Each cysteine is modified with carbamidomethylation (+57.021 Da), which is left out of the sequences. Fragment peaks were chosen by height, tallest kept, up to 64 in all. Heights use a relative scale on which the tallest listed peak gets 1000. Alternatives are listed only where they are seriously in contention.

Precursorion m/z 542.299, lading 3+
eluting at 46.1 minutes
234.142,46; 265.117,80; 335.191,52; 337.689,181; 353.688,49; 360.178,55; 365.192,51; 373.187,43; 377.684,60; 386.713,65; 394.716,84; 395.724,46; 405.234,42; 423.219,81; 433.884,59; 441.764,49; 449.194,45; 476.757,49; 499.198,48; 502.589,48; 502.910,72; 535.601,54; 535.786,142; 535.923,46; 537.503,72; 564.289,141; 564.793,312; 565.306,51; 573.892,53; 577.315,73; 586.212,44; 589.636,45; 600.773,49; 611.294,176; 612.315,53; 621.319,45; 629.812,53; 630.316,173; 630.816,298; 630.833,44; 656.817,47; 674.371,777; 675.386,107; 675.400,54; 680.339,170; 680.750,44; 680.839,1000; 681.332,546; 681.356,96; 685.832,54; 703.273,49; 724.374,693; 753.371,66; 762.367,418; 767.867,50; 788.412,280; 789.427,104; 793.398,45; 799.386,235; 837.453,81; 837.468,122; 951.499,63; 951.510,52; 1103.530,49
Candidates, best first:
1. SRYGFLLNPELTSK (0.99)
Formula: C74H117N19O22; Monoisotopic mass: 1623.8621 Da; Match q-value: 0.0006; From protein: ATP-dependent endonuclease (NEF87_000455, A0ABY6HKX1); Protein positions: 129-142; Organism: Candidatus Lokiarchaeum; Neutral mass: 1623.875 Da; Order taken from the database: S1-F5, E10-L11, S13-K14
Assignments:
234.142,46 <y(2)>; 265.117,80 <?>; 335.191,52 <y(3)>; 337.689,181 <y(6)²⁺>; 353.688,49 <b(6)-H2O²⁺>; 360.178,55 <?>; 365.192,51 <?>; 373.187,43 <?>; 377.684,60 <?>; 386.713,65 <?>; 394.716,84 <y(7)²⁺>; 395.724,46 <?>; 405.234,42 <?>; 423.219,81 <?>; 433.884,59 <?>; 441.764,49 <?>; 449.194,45 <?>; 476.757,49 <?>; 499.198,48 <?>; 502.589,48 <?>; 502.910,72 <?>; 535.601,54 <?>; 535.786,142 <?>; 535.923,46 <?>; 537.503,72 <?>; 564.289,141 <?>; 564.793,312 <?>; 565.306,51 <?>; 573.892,53 <?>; 577.315,73 <y(5)>; 586.212,44 <?>; 589.636,45 <?>; 600.773,49 <?>; 611.294,176 <b(5)>; 612.315,53 <?>; 621.319,45 <?>; 629.812,53 <?>; 630.316,173 <?>; 630.816,298 <?>; 630.833,44 <?>; 656.817,47 <?>; 674.371,777 <y(6)>; 675.386,107 <?>; 675.400,54 <?>; 680.339,170 <?>; 680.750,44 <?>; 680.839,1000 <?>; 681.332,546 <?>; 681.356,96 <?>; 685.832,54 <?>; 703.273,49 <?>; 724.374,693 <b(6)>; 753.371,66 <?>; 762.367,418 <?>; 767.867,50 <?>; 788.412,280 <y(7)>; 789.427,104 <?>; 793.398,45 <?>; 799.386,235 <?>; 837.453,81 <?>; 837.468,122 <b(7)>; 951.499,63 <?>; 951.510,52 <b(8)>; 1103.530,49 <?>

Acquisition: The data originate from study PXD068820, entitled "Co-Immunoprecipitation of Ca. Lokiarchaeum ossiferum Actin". This one is from Candidatus Lokiarchaeum ossiferum. Sample details: material: formaldehyde-crosslinked cell lysate; treatment: anti-Lokiactin antibody pull-down; extract: immunoprecipitation, on-bead digest. The peptides result from digestion with trypsin. The instrument was timsTOF HT.